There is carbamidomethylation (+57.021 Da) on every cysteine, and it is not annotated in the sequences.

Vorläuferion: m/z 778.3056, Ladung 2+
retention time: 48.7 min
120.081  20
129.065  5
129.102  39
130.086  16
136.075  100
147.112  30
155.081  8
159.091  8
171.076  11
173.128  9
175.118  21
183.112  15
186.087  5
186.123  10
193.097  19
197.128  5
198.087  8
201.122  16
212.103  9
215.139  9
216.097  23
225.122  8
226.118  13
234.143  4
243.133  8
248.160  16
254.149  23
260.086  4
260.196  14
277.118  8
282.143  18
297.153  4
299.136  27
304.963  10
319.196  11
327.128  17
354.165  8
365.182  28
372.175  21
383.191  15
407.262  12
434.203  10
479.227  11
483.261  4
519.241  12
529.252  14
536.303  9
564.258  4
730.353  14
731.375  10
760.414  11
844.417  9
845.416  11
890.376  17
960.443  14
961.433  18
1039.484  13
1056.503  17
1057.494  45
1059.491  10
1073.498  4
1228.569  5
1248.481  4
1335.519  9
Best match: GYSGDDACSFSSFR (confidence 85%) / another sequence or form (confidence 15%)
Theoretical neutral mass: 1554.6045 Da
Matched intensity: 26%
Bond coverage: 6 of 13
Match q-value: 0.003
Observed mass: 1554.597 Da
Fragment matches:
120.081  20 "imm. F"
129.065  5 "unknown"
129.102  39 "unknown"
130.086  16 "unknown"
136.075  100 "imm. Y"
147.112  30 "unknown"
155.081  8 "unknown"
159.091  8 "unknown"
171.076  11 "unknown"
173.128  9 "unknown"
175.118  21 "y_1"
183.112  15 "unknown"
186.087  5 "unknown"
186.123  10 "unknown"
193.097  19 "a_2"
197.128  5 "unknown"
198.087  8 "unknown"
201.122  16 "unknown"
212.103  9 "unknown"
215.139  9 "unknown"
216.097  23 "unknown"
225.122  8 "unknown"
226.118  13 "unknown"
234.143  4 "unknown"
243.133  8 "unknown"
248.160  16 "unknown"
254.149  23 "unknown"
260.086  4 "internal SGD"
260.196  14 "unknown"
277.118  8 "unknown"
282.143  18 "unknown"
297.153  4 "unknown"
299.136  27 "unknown"
304.963  10 "unknown"
319.196  11 "unknown"
327.128  17 "unknown"
354.165  8 "unknown"
365.182  28 "unknown"
372.175  21 "unknown"
383.191  15 "unknown"
407.262  12 "unknown"
434.203  10 "unknown"
479.227  11 "y_4-NH3"
483.261  4 "unknown"
519.241  12 "unknown"
529.252  14 "unknown"
536.303  9 "unknown"
564.258  4 "unknown"
730.353  14 "y_6"
731.375  10 "unknown"
760.414  11 "unknown"
844.417  9 "unknown"
845.416  11 "unknown"
890.376  17 "y_7"
960.443  14 "unknown"
961.433  18 "y_8"
1039.484  13 "unknown"
1056.503  17 "unknown"
1057.494  45 "unknown"
1059.491  10 "unknown"
1073.498  4 "unknown"
1228.569  5 "unknown"
1248.481  4 "y_11"
1335.519  9 "y_12"

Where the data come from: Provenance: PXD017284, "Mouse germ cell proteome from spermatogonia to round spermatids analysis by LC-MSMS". This sample is of Mus musculus origin. Experimental condition: material: male germ cells; fraction: fraction 1. For digestion, trypsin was used. Data were collected with HCD fragmentation on Q Exactive HF.